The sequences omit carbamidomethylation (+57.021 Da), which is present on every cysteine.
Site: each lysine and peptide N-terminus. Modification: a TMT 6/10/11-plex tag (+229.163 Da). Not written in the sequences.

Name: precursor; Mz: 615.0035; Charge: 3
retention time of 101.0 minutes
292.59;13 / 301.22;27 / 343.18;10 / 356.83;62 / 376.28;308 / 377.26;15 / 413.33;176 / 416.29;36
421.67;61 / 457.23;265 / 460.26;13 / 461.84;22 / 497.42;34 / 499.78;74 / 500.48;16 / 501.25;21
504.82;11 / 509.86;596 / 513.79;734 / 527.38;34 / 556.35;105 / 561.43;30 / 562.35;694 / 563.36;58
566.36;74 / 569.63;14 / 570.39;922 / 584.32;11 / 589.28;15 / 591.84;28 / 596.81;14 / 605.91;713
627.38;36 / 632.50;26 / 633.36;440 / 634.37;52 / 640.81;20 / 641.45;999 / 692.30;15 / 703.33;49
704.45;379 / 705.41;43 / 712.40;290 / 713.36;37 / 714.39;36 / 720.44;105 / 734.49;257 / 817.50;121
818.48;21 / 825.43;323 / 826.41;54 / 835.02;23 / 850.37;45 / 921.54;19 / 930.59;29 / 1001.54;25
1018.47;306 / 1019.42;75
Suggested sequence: ADCHEALLAAWK (firm, 99%)
Calculated mass: 1841.9864 Da | Precursor error: +1.2 ppm | Share of listed intensity explained: 68% | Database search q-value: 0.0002 | Species: Homo sapiens
Interpreted peaks:
292.59;13 (unknown) / 301.22;27 (b1+) / 343.18;10 (unknown) / 356.83;62 (unknown) / 376.28;308 (y1+) / 377.26;15 (y1+ isotope) / 413.33;176 (unknown) / 416.29;36 (b2+)
421.67;61 (b5++) / 457.23;265 (b6++) / 460.26;13 (unknown) / 461.84;22 (unknown) / 497.42;34 (unknown) / 499.78;74 (unknown) / 500.48;16 (unknown) / 501.25;21 (y7++)
504.82;11 (unknown) / 509.86;596 (unknown) / 513.79;734 (b7++) / 527.38;34 (unknown) / 556.35;105 (unknown) / 561.43;30 (unknown) / 562.35;694 (y2+) / 563.36;58 (y2+ isotope)
566.36;74 (unknown) / 569.63;14 (unknown) / 570.39;922 (b8++) / 584.32;11 (unknown) / 589.28;15 (unknown) / 591.84;28 (unknown) / 596.81;14 (unknown) / 605.91;713 (b9++)
627.38;36 (unknown) / 632.50;26 (unknown) / 633.36;440 (y3+) / 634.37;52 (unknown) / 640.81;20 (unknown) / 641.45;999 (b10++) / 692.30;15 (unknown) / 703.33;49 (unknown)
704.45;379 (y4+) / 705.41;43 (unknown) / 712.40;290 (unknown) / 713.36;37 (unknown) / 714.39;36 (unknown) / 720.44;105 (unknown) / 734.49;257 (b11++) / 817.50;121 (y5+)
818.48;21 (y5+ isotope) / 825.43;323 (unknown) / 826.41;54 (unknown) / 835.02;23 (unknown) / 850.37;45 (unknown) / 921.54;19 (unknown) / 930.59;29 (y6+) / 1001.54;25 (y7+)
1018.47;306 (unknown) / 1019.42;75 (unknown)

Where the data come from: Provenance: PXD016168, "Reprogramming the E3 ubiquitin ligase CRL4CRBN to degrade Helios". Derived from Homo sapiens. Digestion was done with trypsin. Recorded with CID fragmentation (instrument: Orbitrap Fusion Lumos). Fragment tolerance: 0.5 m/z.